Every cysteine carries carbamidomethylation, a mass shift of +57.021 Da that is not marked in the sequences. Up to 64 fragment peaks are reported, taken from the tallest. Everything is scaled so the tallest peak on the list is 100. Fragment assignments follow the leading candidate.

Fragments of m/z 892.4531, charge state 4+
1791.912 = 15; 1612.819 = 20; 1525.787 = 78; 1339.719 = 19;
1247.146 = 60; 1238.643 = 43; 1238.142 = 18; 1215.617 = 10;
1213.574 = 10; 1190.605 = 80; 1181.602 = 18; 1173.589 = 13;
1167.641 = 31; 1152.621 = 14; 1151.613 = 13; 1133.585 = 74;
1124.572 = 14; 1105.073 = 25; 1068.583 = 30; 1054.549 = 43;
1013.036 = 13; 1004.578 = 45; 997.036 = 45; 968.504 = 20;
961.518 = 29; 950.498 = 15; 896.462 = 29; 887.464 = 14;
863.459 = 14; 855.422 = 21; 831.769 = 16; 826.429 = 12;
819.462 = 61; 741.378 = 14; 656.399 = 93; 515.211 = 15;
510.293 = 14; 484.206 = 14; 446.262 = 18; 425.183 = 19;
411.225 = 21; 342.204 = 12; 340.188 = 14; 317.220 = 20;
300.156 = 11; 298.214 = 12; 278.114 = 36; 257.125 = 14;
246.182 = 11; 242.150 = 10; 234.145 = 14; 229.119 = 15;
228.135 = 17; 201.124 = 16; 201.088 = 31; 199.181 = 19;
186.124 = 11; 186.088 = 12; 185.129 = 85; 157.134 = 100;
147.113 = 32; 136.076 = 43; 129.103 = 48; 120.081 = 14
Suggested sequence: not identified
Measured neutral mass: 3565.783 Da

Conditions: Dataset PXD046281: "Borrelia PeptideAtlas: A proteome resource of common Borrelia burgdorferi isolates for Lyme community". The material is from Borreliella burgdorferi. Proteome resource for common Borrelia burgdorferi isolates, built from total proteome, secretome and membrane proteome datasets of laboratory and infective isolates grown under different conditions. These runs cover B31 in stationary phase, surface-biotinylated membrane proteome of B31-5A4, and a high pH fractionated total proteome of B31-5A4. Recorded for this sample: run type: fraction series; strain: B31-5A4; extract: total proteome, high pH reversed-phase fractionation; fraction: fraction 10.